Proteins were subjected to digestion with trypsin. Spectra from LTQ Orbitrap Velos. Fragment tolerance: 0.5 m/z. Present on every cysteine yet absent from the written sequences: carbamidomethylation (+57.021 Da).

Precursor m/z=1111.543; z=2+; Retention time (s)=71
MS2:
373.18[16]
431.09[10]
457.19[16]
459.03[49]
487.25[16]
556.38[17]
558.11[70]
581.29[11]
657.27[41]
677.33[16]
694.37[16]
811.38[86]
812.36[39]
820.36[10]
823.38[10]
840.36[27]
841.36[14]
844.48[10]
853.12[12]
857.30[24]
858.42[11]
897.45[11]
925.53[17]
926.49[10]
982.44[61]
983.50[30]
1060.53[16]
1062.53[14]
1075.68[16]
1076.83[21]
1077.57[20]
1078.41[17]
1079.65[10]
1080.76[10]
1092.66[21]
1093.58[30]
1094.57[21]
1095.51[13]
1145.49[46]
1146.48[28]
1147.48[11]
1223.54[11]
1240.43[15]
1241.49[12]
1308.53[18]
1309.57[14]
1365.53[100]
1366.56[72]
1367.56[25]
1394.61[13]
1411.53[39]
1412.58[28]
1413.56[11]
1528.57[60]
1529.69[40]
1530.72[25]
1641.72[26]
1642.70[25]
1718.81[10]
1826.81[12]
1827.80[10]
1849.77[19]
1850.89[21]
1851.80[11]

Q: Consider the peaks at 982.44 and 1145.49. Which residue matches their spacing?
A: The match is tyrosine (Y): gap 163.05, residue mass 163.06.

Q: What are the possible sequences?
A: APNLGQLYGYYGNPNLNPEK, probability 99%

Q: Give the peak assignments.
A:
373.18 y3+
487.25 y4+
581.29 b6+
677.33 b7-NH3+
694.37 b7+
811.38 y7+
812.36 y7+ iso1
840.36 b8-NH3+
841.36 b8-NH3+ iso1
857.30 b8+
858.42 b8+ iso1
897.45 b9-NH3+
925.53 y8+
926.49 y8+ iso1
982.44 y9+
983.50 y9+ iso1
1077.57 b10+
1078.41 b10+ iso1
1145.49 y10+
1146.48 y10+ iso1
1223.54 b11-NH3+
1240.43 b11+
1241.49 b11+ iso1
1308.53 y11+
1309.57 y11+ iso1
1365.53 y12+
1366.56 y12+ iso1
1394.61 b13-NH3+
1411.53 b13+
1412.58 b13+ iso1
1528.57 y13+
1529.69 y13+ iso1
1641.72 y14+
1642.70 y14+ iso1
1718.81 b16-NH3+
1826.81 y16+
1827.80 y16+ iso1
1849.77 b17+
1850.89 b17+ iso1